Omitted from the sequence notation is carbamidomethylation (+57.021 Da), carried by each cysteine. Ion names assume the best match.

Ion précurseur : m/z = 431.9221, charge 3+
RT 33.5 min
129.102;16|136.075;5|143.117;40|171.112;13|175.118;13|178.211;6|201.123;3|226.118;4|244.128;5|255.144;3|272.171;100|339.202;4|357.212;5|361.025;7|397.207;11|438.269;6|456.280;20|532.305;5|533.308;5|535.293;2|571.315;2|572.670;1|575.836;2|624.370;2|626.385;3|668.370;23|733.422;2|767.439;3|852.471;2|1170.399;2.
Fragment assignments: y1+ (175.118) | y2+ (272.171) | y5+ (571.315) | y6+ (668.370) | y7+ (767.439) | b2+ (171.112) | b6+ (626.385) | y2-NH3+ (255.144) | a2+ (143.117) | DK internal (244.128) | LDK internal (357.212) | PALD internal (397.207) | VLDK internal (456.280)
Proposed sequence: AVLDKVPALDPR
Probability: 0.99
Modified residues: none
Monoisotopic mass: 1292.7452 Da
Precursor error: -0.6 ppm
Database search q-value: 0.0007
Neutral mass: 1292.744 Da

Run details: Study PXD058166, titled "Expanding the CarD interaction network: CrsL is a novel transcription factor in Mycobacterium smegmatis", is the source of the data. Source organism: Mycolicibacterium smegmatis. Recorded for this sample: material: cells; genotype: ApeB-FLAG; treatment: anhydrotetracycline induction; dose: 10 ng/mL anhydrotetracycline; time: stationary phase (24 h); medium: Middlebrook 7H9 with 0.2% glycerol and 0.05% Tween 80; extract: anti-FLAG immunoprecipitation eluate. Protein cleavage by trypsin. Fragmentation by HCD; spectra measured on Orbitrap Fusion Lumos.